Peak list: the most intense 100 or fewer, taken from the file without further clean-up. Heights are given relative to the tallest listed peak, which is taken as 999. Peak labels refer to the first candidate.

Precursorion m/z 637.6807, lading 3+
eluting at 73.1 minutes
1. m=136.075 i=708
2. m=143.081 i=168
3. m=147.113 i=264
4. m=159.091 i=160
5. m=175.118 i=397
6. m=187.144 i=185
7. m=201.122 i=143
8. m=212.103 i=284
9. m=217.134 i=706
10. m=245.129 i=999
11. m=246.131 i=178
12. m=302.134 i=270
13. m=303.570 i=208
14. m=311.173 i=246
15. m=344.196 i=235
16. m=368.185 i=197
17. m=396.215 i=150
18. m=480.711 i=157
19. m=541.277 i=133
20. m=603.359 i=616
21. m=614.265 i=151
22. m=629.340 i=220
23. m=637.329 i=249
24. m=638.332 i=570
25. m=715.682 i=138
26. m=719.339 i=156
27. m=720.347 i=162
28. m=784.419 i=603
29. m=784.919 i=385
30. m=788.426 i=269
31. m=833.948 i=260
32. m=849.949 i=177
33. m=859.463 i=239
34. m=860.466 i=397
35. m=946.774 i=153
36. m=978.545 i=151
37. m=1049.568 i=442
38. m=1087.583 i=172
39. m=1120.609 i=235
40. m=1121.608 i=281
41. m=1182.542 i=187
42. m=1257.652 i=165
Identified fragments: 245.13 -> b2, 217.13 -> a2, 603.36 -> y5, 784.42 -> y14++, 1049.57 -> y9, 175.12 -> y1, 784.92 -> y14++ 13C, 212.10 -> int. PN, 1121.61 -> y10 13C, 833.95 -> y15++, 344.20 -> b3, 1120.61 -> y10, 629.34 -> y11++, 246.13 -> b2 13C, 143.08 -> int. AA, 1257.65 -> y11, 978.55 -> y8, 396.22 -> b7++
Leading candidate: PFVPNVHAAEFVPAFLR 99%
Modified residues: none
Elemental formula: C93H135N23O21
Calculated mass: 1910.0203 Da
Precursor error: -0.0 ppm
Cleavages seen: 8 of 16
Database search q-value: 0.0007
Species: Bos taurus
Measured neutral mass: 1910.020 Da

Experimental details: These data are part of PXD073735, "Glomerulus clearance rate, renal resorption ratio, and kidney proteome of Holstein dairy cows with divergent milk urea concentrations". Organism of origin: Bos taurus. Sample conditions: strain: German Holstein; material: kidney cortex and medulla; medium: total mixed ration, 15% crude protein. Proteins were proteolysed with trypsin. Instrument: Q Exactive HF.